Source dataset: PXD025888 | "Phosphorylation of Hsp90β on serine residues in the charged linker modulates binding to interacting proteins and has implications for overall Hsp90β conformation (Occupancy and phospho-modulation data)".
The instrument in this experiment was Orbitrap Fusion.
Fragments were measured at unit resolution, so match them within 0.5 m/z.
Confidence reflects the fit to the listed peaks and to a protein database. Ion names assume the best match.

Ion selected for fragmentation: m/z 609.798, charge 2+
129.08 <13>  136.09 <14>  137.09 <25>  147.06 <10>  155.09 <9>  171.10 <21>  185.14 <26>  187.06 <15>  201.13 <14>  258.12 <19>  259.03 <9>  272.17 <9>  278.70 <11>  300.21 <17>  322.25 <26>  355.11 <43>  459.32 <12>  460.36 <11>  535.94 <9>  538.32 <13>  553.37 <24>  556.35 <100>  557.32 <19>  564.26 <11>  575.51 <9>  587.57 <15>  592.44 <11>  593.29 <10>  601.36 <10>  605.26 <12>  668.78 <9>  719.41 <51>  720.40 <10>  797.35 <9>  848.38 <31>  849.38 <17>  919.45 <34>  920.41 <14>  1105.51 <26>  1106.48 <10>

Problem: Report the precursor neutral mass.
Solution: Taking the proton mass 1.00728 off the m/z and then multiplying by 2 gives 1217.581 Da.

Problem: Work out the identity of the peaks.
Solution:
136.09  Imm-Y
171.10  b2
185.14  y1
272.17  a3
300.21  b3
322.25  y2
459.32  y3
538.32  y4-H2O
553.37  y9++
556.35  y4
557.32  y4 isotope
719.41  y5
720.40  y5 isotope
848.38  y6
849.38  y6 isotope
919.45  y7
920.41  y7 isotope
1105.51  y9
1106.48  y9 isotope

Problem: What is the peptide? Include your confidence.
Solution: LGEAEYPHHR[Label:13C(6)15N(4)] (0.99)

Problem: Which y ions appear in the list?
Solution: y1, y2, y3, y4, y5, y6, y7 and y9.

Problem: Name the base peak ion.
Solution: The peak at m/z 556.35 is the ion y4, which here means the last 4 residues (PHHR), charge 1+.